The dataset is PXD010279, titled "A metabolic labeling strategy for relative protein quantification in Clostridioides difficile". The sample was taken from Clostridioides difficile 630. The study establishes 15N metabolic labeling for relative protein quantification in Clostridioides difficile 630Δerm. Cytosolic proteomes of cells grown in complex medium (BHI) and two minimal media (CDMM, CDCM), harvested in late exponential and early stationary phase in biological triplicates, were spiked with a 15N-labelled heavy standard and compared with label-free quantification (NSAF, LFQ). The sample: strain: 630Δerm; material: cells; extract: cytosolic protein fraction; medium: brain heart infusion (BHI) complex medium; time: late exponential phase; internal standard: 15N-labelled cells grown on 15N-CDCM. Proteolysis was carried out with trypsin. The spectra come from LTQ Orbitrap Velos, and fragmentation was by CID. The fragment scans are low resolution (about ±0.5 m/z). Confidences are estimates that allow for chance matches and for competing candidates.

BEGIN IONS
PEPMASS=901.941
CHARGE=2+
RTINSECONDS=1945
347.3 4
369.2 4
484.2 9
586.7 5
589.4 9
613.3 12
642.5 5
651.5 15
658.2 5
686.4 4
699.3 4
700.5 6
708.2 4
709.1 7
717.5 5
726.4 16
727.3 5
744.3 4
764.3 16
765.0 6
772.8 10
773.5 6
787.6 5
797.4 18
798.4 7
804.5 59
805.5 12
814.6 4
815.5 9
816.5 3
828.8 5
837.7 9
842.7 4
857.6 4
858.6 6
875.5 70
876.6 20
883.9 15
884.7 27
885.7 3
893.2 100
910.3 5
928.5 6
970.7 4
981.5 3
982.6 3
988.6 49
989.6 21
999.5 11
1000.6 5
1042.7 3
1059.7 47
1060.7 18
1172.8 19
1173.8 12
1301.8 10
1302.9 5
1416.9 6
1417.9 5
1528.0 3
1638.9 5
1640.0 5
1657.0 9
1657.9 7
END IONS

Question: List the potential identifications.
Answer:
1. EEQDELALASQNKAEK - 0.99

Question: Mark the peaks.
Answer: 347.3 -> y3 | 589.4 -> y5 | 717.5 -> y6 | 804.5 -> y7 | 875.5 -> y8 | 988.6 -> y9 | 1059.7 -> y10 | 1172.8 -> y11 | 1301.8 -> y12 | 651.5 -> y12²⁺ | 1416.9 -> y13 | 709.1 -> y13²⁺ | 772.8 -> y14²⁺ | 837.7 -> y15²⁺ | 744.3 -> b6 | 815.5 -> b7 | 928.5 -> b8 | 999.5 -> b9 | 700.5 -> y6-NH3 | 857.6 -> y8-H2O | 858.6 -> y8-NH3 | 970.7 -> y9-H2O | 1042.7 -> y10-NH3 | 369.2 -> b3-H2O | 484.2 -> b4-H2O | 613.3 -> b5-H2O | 726.4 -> b6-H2O | 797.4 -> b7-H2O | 981.5 -> b9-H2O | 982.6 -> b9-NH3 | 1638.9 -> b15-H2O | 1657.0 -> b15 or y15-NH3 | 893.2 -> parent-H2O²⁺ | 805.5 -> y7+i | 816.5 -> b7+i | 876.6 -> y8+i | 989.6 -> y9+i | 1000.6 -> b9+i | 1060.7 -> y10+i | 1173.8 -> y11+i | 1302.9 -> y12+i | 1417.9 -> y13+i

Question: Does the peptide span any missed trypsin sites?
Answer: 1, on the C-terminal side of K13.

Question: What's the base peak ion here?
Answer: The m/z 893.2 peak is parent-H2O²⁺, meaning the whole peptide after loss of water.

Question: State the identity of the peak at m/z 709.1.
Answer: The ion observed at m/z 709.1 is y13²⁺. It represents the last 13 residues (DELALASQNKAEK), charge 2+.

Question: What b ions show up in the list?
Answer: b6, b7, b8 and b9.